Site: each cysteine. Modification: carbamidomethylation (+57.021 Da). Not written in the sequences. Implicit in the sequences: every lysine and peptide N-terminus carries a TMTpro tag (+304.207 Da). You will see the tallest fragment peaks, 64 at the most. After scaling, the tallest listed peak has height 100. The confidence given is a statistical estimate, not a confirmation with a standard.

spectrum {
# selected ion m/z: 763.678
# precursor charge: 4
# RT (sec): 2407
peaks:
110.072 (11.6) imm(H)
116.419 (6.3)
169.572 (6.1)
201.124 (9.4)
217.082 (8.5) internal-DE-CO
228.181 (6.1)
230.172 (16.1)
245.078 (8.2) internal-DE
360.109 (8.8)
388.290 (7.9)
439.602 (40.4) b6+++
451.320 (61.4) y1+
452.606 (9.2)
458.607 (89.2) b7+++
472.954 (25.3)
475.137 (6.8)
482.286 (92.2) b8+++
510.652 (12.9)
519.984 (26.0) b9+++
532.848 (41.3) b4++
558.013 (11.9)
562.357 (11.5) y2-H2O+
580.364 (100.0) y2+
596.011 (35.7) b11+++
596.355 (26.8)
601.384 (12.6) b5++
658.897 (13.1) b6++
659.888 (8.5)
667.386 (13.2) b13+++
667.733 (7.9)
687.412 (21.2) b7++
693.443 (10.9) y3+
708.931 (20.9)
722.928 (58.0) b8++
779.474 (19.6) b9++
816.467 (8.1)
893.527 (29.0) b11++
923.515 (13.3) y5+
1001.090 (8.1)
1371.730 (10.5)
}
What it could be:
* VKLDHDGAILDVDEDDIEK: almost certain, 99%
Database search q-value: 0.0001
Organism: Mus musculus
Residues the ladder does not order: V1-D4, L10-D11, V12-D13

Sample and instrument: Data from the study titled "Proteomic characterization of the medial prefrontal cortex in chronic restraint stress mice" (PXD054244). The biological source of the sample is Mus musculus. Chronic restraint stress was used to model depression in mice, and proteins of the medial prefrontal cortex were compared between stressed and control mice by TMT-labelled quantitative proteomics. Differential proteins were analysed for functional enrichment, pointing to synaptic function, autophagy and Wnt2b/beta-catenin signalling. Protein digestion was performed with trypsin. Instrument: Orbitrap Fusion Lumos.